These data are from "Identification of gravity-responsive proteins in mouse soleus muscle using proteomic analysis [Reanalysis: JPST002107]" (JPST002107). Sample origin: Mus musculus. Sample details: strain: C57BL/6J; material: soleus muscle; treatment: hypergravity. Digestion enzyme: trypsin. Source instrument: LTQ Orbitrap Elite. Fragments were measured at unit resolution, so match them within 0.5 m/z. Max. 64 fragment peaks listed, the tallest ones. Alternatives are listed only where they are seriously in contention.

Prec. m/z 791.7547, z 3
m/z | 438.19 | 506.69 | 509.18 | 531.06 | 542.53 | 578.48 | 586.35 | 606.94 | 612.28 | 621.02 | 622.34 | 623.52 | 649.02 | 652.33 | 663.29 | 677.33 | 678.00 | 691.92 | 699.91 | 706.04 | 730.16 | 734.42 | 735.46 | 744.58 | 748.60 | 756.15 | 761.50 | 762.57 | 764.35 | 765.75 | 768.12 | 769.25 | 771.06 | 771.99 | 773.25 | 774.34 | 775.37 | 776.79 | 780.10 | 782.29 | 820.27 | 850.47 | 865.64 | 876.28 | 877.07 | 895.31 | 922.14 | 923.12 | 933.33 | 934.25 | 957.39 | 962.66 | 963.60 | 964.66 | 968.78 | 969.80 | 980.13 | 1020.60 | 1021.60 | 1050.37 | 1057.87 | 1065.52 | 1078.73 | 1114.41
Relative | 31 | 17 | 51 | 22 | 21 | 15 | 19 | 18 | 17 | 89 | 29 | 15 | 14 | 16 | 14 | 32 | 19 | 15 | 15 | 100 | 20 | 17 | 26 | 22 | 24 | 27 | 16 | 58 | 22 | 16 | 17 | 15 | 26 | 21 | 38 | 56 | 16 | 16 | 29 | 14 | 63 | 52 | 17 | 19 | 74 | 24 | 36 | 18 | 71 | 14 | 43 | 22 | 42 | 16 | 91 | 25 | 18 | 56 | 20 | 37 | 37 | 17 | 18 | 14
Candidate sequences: {"AM(+57.02)GVDPQQKVELGIDLLAYGAK": "30%", "(+57.02)-AMGVDPQQKVELGIDLLAYGAK": "25%", "AMGVD(+57.02)PQQKVELGIDLLAYGAK": "15%"}
Measured neutral mass: 2372.242 Da
Assigned peaks under the best match: 438.19 -> y4, 506.69 -> b9++, 509.18 -> y5, 621.02 -> b11++, 622.34 -> y6, 623.52 -> y6 isotope, 677.33 -> b12++, 706.04 -> b13++, 735.46 -> y7, 762.57 -> b14++, 820.27 -> b15++, 850.47 -> y8, 922.14 -> y17++, 933.33 -> b17++, 963.60 -> y9, 964.66 -> y9 isotope, 968.78 -> b18++, 1020.60 -> y10, 1021.60 -> y10 isotope, 1050.37 -> b19++, 1057.87 -> y20++, 1078.73 -> b20++